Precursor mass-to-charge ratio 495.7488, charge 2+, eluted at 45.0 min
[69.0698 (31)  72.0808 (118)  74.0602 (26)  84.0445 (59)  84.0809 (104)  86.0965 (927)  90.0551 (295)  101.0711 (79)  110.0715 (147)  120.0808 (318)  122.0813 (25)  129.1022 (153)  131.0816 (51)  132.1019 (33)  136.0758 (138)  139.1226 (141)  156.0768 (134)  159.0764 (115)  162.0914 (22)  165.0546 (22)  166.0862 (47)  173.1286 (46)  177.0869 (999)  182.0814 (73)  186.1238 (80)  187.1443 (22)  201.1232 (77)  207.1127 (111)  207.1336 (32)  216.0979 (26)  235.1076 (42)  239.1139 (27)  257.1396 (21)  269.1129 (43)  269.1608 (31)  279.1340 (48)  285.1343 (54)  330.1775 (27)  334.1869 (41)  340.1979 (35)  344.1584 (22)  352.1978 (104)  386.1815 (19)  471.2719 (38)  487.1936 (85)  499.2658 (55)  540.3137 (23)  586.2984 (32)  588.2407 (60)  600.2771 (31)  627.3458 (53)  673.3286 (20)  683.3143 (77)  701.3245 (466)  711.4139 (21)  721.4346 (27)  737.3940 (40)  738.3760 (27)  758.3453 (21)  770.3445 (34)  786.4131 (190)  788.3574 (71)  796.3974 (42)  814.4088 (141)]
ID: LTHFSDISA (0.99)
Elemental formula: C44H67N11O15 | Taxon: Homo sapiens
Marked peaks:
[69.0698 (31) [none]  72.0808 (118) [none]  74.0602 (26) [immonium T]  84.0445 (59) [none]  84.0809 (104) [none]  86.0965 (927) [immonium L/I]  90.0551 (295) [y1]  101.0711 (79) [none]  110.0715 (147) [immonium H]  120.0808 (318) [immonium F]  122.0813 (25) [none]  129.1022 (153) [none]  131.0816 (51) [none]  132.1019 (33) [none]  136.0758 (138) [none]  139.1226 (141) [none]  156.0768 (134) [none]  159.0764 (115) [y2-H2O]  162.0914 (22) [none]  165.0546 (22) [none]  166.0862 (47) [none]  173.1286 (46) [internal IS-CO]  177.0869 (999) [y2]  182.0814 (73) [none]  186.1238 (80) [none]  187.1443 (22) [a2]  201.1232 (77) [internal IS]  207.1127 (111) [internal FS-CO]  207.1336 (32) [none]  216.0979 (26) [none]  235.1076 (42) [internal FS]  239.1139 (27) [internal TH]  257.1396 (21) [internal HF-CO]  269.1129 (43) [none]  269.1608 (31) [none]  279.1340 (48) [none]  285.1343 (54) [internal HF]  330.1775 (27) [none]  334.1869 (41) [b3-H2O]  340.1979 (35) [none]  344.1584 (22) [none]  352.1978 (104) [b3]  386.1815 (19) [internal THF]  471.2719 (38) [a4]  487.1936 (85) [internal HFSD]  499.2658 (55) [b4]  540.3137 (23) [none]  586.2984 (32) [b5]  588.2407 (60) [none]  600.2771 (31) [none]  627.3458 (53) [none]  673.3286 (20) [a6]  683.3143 (77) [b6-H2O]  701.3245 (466) [b6]  711.4139 (21) [none]  721.4346 (27) [none]  737.3940 (40) [none]  738.3760 (27) [none]  758.3453 (21) [y7-H2O]  770.3445 (34) [none]  786.4131 (190) [a7]  788.3574 (71) [none]  796.3974 (42) [b7-H2O]  814.4088 (141) [b7]]

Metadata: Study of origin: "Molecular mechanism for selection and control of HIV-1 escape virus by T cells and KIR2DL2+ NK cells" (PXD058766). The study's record names Homo sapiens and Human immunodeficiency virus 1. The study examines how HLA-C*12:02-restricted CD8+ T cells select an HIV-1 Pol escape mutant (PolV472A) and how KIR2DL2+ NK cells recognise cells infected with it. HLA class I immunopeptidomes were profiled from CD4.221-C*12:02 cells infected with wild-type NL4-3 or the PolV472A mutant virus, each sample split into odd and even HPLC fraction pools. Conditions of this sample: strain: CD4.221-C*12:02; material: B lymphoblastoid cells; treatment: HIV-1 NL4-3 PolV472A infection; genotype: virus Pol V472A mutant; time: 3 days post infection; extract: HLA class I peptides (W6/32 immunoprecipitation); fraction: odd fraction pool. The samples were not digested with a protease. Instrument: Q Exactive HF.